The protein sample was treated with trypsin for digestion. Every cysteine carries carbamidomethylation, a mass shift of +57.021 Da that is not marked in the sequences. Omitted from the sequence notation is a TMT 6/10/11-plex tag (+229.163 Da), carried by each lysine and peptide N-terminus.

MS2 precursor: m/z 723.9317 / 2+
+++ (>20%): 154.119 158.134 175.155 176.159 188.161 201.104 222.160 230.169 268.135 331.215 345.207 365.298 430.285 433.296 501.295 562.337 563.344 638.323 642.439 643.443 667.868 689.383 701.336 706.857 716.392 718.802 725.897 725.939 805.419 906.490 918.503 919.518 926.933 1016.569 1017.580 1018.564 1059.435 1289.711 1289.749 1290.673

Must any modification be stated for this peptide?
No reportable modification.

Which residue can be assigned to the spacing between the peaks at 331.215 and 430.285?
They sit 99.070 apart, and that matches valine (V) (residue mass 99.068).

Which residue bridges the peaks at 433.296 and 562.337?
The gap is 129.041, which matches glutamate (E), residue mass 129.043.

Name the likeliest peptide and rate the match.
TVVLNEEGK
Match confidence: confident
Next best: -

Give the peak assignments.
230.169 -> whole tag, 331.215 -> b1, 430.285 -> b2, 433.296 -> y2, 562.337 -> y3, 642.439 -> b4, 805.419 -> y5, 918.503 -> y6, 1017.580 -> y7

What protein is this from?
ATP synthase subunit beta (HaLaN_08884, A0A699Z1C8, Haematococcus lacustris), residues 639 to 647; the same sequence is also encoded elsewhere (other genes: 2).

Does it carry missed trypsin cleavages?
Missed sites: 0.

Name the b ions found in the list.
b1, b2 and b4.

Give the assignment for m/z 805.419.
The annotation at m/z 805.419 is y5, which stands for the last 5 residues (NEEGK), charge 1+.